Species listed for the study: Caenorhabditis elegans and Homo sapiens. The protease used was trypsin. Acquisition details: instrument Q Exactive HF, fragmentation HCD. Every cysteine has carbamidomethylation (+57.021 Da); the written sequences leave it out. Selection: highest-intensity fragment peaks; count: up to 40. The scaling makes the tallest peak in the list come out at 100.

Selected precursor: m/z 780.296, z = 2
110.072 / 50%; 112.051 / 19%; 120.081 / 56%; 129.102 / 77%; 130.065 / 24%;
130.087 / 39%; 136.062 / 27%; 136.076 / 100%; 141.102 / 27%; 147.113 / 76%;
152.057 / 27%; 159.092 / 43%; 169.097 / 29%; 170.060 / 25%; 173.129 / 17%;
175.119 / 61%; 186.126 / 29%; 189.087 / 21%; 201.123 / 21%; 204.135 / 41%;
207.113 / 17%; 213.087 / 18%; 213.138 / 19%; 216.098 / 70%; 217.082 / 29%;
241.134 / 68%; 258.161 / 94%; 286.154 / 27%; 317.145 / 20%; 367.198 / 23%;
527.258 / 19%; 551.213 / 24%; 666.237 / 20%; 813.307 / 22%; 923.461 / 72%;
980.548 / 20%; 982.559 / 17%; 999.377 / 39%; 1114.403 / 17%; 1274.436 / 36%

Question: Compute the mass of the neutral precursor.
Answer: By the relation M = (m/z − 1.00728) × 2, M is 1558.577 Da.

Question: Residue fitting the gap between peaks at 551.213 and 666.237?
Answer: The observed gap, 115.024, agrees with the residue mass of aspartate (D), 115.027.

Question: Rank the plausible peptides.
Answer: WVCDGEFDCEDK
Confidence: confident

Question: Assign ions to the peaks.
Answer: 120.081 = imm(F) | 129.102 = y1-H2O | 130.087 = y1-NH3 | 147.113 = y1 | 159.092 = imm(W) | 258.161 = a2 | 286.154 = b2 | 551.213 = y4 | 666.237 = y5 | 813.307 = y6 | 999.377 = y8 | 1114.403 = y9 | 1274.436 = y10

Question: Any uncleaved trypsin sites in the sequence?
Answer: No site was missed.